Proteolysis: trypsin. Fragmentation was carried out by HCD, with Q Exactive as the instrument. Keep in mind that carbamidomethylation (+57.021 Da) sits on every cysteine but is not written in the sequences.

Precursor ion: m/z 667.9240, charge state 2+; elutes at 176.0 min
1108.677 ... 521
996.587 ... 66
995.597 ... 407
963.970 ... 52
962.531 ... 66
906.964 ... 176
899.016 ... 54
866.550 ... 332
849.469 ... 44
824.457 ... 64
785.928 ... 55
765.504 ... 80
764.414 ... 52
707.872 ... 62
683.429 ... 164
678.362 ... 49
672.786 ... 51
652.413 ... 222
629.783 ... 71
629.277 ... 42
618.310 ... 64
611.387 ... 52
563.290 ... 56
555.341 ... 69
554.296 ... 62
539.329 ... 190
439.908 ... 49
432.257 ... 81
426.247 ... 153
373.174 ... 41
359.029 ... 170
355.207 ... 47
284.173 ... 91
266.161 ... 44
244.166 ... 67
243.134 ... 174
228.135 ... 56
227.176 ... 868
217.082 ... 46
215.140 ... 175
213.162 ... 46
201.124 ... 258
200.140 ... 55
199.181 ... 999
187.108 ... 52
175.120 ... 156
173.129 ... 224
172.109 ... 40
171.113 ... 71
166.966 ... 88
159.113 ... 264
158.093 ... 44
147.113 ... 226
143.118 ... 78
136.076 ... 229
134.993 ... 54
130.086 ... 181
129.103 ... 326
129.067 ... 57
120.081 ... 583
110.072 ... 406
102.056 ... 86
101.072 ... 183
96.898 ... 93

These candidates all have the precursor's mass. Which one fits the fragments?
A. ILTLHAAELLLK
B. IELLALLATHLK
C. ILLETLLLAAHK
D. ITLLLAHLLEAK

ILLETLLLAAHK (C). Matched b and y ions by option: 5 for A, 4 for B, 13 for C and 3 for D.

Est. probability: 0.99
Fragment matches:
- y1, 147.113
- y2, 284.173
- y3, 355.207
- y4, 426.247
- y5, 539.329
- y6, 652.413
- y7, 765.504
- y8, 866.550
- y9, 995.597
- y10, 1108.677
- y11^2+, 611.387
- b2, 227.176
- b6, 683.429
- y1-H2O, 129.103
- y1-NH3, 130.086
- y2-H2O, 266.161
- a2, 199.181
- internal-TL, 215.140
- internal-LE, 243.134
- imm(E), 102.056
- imm(H), 110.072